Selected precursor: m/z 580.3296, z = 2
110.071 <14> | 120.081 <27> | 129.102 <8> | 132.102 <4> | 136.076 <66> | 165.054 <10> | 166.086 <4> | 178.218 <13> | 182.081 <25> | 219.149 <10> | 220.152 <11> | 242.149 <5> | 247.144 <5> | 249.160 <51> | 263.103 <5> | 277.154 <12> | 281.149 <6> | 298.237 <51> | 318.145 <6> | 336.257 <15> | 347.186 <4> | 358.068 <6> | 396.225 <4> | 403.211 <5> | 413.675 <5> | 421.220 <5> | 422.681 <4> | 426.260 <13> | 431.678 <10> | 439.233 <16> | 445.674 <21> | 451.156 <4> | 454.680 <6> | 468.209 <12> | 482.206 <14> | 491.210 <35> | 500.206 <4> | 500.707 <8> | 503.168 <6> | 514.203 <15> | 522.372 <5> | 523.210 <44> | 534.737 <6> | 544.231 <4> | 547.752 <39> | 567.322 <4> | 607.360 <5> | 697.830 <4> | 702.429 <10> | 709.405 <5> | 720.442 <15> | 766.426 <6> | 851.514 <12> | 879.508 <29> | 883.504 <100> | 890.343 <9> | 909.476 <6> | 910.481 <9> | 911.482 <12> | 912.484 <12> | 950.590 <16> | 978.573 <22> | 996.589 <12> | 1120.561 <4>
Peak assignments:
imm Y	136.076
y1+	182.081
a2+	249.160
b2+	277.154
y2+	281.149
y5+	607.360
b5+	709.405
y6+	720.442
b6+	766.426
a7+	851.514
b7+	879.508
y7+	883.504
b8+	978.573
y8+	996.589
Peptide: YLYLRGLVY
Reliability: confident, 99%
Modified residues: none; Monoisotopic mass: 1158.6437 Da; Precursor mass error: +0.8 ppm; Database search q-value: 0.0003; Species: Homo sapiens; Neutral mass: 1158.645 Da; Residues whose order the peaks leave open: none

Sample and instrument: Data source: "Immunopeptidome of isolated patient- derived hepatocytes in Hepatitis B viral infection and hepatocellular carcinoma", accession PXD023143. The sample was obtained from Homo sapiens. Recorded for this sample: extract: HLA-I bound peptides (immunoprecipitation). The analysis was done without digesting the sample with a protease. Instrument and fragmentation method: Orbitrap Fusion Lumos, HCD.